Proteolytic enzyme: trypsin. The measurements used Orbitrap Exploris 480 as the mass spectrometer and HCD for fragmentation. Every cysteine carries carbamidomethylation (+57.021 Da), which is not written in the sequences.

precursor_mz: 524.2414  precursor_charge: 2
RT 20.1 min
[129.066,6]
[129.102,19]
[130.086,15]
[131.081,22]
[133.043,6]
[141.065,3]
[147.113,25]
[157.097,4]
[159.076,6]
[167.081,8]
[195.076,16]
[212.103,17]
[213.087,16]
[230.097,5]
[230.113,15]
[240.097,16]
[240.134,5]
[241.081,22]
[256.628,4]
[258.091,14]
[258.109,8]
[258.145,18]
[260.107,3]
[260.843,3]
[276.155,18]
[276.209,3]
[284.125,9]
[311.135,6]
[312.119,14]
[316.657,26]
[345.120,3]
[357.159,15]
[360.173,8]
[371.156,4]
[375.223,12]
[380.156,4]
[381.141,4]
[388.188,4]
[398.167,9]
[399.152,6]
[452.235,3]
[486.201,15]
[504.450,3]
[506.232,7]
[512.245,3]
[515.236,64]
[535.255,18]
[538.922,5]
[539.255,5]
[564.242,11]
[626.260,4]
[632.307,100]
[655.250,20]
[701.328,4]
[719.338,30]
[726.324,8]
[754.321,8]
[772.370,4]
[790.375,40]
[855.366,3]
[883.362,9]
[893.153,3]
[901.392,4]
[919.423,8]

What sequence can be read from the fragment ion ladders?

The neutral mass calculated from the precursor m/z 524.2414 and charge 2+ is 1046.468 Da.

Starting from water plus a proton (19.018), the y series reads from the C-terminus:
y1 147.113: +128.095 = K
y2 276.155: +129.042 = E
y3 375.223: +99.068 = V
y4 535.255: +160.032 = C(+57.02)
y5 632.307: +97.052 = P
y6 719.338: +87.031 = S
y7 790.375: +71.037 = A
y8 919.423: +129.048 = E
From the last y ion to the intact peptide (MH+): 128.05 = Q

The peptide that matches is QEASPCVEK, with a calculated mass of 1046.470 Da.

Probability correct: 99%
Fragment annotation:
  632.307 y5+
  515.236 precursor-H2O++
  790.375 y7+
  719.338 y6+
  316.657 y5++
  147.113 y1+
  131.081 int(AS-CO)
  241.081 b2-NH3+
  655.250 b6-H2O+
  129.102 y1-H2O+
  535.255 y4+
  258.145 y2-H2O+
  276.155 y2+
  240.097 b2-H2O+
  357.159 int(PCV)
  486.201 int(PCVE)
  230.113 a2+
  130.086 y1-NH3+
  258.091 int(PC)
  312.119 b3-NH3+
  375.223 y3+
  883.362 b8-H2O+
  398.167 b4-H2O+
  258.109 b2+
  360.173 y6++
  919.423 y8+
  754.321 b7-H2O+
  133.043 immonium C(cam)
  311.135 b3-H2O+
  159.076 int(AS)
  399.152 b4-NH3+
  230.097 int(PC-CO)
  772.370 y7-H2O+
  701.328 y6-H2O+
  141.065 int(AS-H2O)
  345.120 int(SPC)
  260.107 int(CV)